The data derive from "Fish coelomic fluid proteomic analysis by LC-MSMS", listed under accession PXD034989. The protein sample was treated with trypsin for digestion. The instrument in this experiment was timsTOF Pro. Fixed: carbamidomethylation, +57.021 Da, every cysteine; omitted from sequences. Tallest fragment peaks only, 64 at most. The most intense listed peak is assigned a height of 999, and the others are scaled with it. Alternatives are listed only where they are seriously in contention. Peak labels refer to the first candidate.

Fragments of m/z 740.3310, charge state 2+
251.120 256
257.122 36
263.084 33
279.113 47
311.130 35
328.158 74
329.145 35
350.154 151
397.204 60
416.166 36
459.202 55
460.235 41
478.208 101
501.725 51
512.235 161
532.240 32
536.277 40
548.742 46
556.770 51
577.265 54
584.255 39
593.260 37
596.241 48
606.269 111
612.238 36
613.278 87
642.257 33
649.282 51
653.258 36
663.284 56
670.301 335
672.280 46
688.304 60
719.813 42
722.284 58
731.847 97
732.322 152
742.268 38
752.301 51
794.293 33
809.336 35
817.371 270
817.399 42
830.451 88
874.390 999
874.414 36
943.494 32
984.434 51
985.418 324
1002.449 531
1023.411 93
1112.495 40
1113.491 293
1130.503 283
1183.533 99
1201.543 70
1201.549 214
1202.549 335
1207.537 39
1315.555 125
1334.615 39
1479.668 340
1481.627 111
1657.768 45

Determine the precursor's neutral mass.
1478.647 Da, from (m/z − 1.00728) × 2.

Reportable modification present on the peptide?
No.

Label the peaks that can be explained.
- 397.204: y3 +YSK
- 512.235: y4 +D
- 613.278: y5 +T
- 670.301: y6 +G
- 817.371: y7 +F
- 874.390: y8 +G
- 1002.449: y9 +Q
- 501.725: y9^2
- 1130.503: y10 +Q
- 1201.549: y11 +A
- 279.113: b2 +FM
- 350.154: b3 +A
- 478.208: b4 +Q
- 606.269: b5 +Q
- 663.284: b6 +G
- 596.241: y5-NH3
- 984.434: y9-H2O
- 985.418: y9-NH3
- 1112.495: y10-H2O
- 1113.491: y10-NH3
- 1183.533: y11-H2O
- 1315.555: b12-H2O
- 251.120: a2
- 257.122: internal QQ
- 328.158: internal AQQ
- 459.202: internal MAQQ

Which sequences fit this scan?
FMAQQGFGTDYSK [firm]

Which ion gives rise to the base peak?
m/z 874.390 is labelled y8, which refers to the last 8 residues (GFGTDYSK), charge 1+.

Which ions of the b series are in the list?
b2, b3, b4, b5 and b6.